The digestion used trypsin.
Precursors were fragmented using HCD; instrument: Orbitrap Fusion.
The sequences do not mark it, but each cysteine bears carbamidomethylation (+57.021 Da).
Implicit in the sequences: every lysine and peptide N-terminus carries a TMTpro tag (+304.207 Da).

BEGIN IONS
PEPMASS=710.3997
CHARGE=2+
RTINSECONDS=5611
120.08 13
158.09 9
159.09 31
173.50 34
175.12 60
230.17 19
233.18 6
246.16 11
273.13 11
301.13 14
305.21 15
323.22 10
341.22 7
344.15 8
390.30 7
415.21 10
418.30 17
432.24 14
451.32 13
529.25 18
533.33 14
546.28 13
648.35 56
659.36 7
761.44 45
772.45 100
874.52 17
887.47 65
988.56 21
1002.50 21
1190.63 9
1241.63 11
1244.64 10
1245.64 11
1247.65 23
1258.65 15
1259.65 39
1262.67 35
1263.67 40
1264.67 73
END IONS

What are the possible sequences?
LDDLINWAR, probability 99%

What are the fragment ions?
y1-17 (158.09) | immonium W (159.09) | y1 (175.12) | y2 (246.16) | internal NW-28 (273.13) | internal NW (301.13) | cleaved tag (305.21) | internal LIN (341.22) | internal DDL (344.15) | a1 (390.30) | y3-17 (415.21) | b1 (418.30) | y3 (432.24) | y4-17 (529.25) | b2 (533.33) | y4 (546.28) | b3 (648.35) | y5 (659.36) | b4 (761.44) | y6 (772.45) | b5 (874.52) | y7 (887.47) | b6 (988.56) | y8 (1002.50)